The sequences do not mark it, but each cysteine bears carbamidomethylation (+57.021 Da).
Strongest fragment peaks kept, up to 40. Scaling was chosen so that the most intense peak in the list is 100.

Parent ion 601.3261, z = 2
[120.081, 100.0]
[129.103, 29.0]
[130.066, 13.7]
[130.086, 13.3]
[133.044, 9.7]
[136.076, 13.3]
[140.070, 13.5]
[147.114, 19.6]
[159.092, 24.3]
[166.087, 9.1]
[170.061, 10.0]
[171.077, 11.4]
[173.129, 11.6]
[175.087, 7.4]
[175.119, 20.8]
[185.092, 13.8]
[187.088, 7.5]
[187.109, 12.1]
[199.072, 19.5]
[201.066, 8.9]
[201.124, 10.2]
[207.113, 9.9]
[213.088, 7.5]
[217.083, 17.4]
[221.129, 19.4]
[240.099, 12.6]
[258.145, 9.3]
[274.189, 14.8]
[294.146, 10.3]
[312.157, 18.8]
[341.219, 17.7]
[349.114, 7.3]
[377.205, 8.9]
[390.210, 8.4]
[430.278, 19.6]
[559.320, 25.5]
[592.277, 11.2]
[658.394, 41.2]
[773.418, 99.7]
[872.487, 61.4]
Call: ESIVDVEGVVR
Match probability: 0.99
Also possible: none found
Precursor mass error: +2.2 ppm
Taxon: Homo sapiens
Observed mass: 1200.638 Da
Fragment assignments: 173.13 internal SI-CO | 175.12 y1 | 199.07 b2-H2O | 201.12 internal SI | 217.08 b2 | 274.19 y2 | 312.16 b3-H2O | 430.28 y4 | 559.32 y5 | 658.39 y6 | 773.42 y7 | 872.49 y8

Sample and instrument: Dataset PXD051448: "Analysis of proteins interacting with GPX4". Source organism: Homo sapiens. The sample: strain: A375; material: cell lysate; genotype: overexpression of Flag-GPX4; extract: anti-Flag immunoprecipitation. Digestion: trypsin. Instrument = LTQ Orbitrap; fragmentation = HCD.